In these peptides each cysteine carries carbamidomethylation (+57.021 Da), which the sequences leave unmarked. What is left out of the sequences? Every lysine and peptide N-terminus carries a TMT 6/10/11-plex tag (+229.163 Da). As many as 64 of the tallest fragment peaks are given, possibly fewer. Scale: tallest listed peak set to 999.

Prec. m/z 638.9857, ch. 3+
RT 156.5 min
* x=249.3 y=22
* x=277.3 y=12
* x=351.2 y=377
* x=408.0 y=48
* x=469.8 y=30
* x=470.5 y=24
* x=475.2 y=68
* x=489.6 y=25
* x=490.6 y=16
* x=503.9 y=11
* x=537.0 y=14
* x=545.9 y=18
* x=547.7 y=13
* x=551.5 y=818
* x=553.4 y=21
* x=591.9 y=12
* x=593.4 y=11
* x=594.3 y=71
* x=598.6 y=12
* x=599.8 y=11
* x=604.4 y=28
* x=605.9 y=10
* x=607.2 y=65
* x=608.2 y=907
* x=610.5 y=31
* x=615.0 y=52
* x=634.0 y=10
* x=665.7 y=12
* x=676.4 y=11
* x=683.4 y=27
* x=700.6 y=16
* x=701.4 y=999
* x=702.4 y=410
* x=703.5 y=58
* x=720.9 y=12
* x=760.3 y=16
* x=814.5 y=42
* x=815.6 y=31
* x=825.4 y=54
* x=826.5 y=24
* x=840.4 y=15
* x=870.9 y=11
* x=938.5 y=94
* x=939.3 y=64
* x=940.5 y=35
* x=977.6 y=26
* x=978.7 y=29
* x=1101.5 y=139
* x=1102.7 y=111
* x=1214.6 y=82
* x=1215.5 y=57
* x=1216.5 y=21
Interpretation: ADS[+79.9663]IEIYIPEAQTR
Reliability: high
Mods: phosphorylation on S3
Chemical formula: C78[13C]4H133N19[15N]O30P
Calculated monoisotopic mass: 1913.9339 Da
Explained intensity: 84%
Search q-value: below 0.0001
Residues whose order the peaks leave open: A1-I4, A11-R14
Fragment ions:
351.2  y6++
408.0  y7++
475.2  y4
489.6  y8++
551.5  b7++
604.4  y5
608.2  b8++
610.5  y10++
683.4  y6-H2O
701.4  y6
702.4  y6 13C
814.5  y7
825.4  b5
826.5  b5 13C
938.5  b6
939.3  b6 13C
977.6  y8
1101.5  b7
1214.6  b8
1215.5  b8 13C

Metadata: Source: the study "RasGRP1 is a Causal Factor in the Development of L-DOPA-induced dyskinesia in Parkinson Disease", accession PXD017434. Species sampled: Mus musculus. Striatum lysed in RIPA, acetone precipitated, reduced/alkylated, trypsin digested, TMT labelled and pooled; phosphopeptides enriched with Fe-NTA; nanoLC on PepMap C18 (240 min gradient), Orbitrap Fusion SPS-MS3. Sample conditions: material: striatum; treatment: L-DOPA; extract: phosphopeptide enrichment (Fe-NTA). Digestion was done with trypsin. The instrument was Orbitrap Fusion, and the fragmentation method was CID. Fragment tolerance: 0.5 m/z.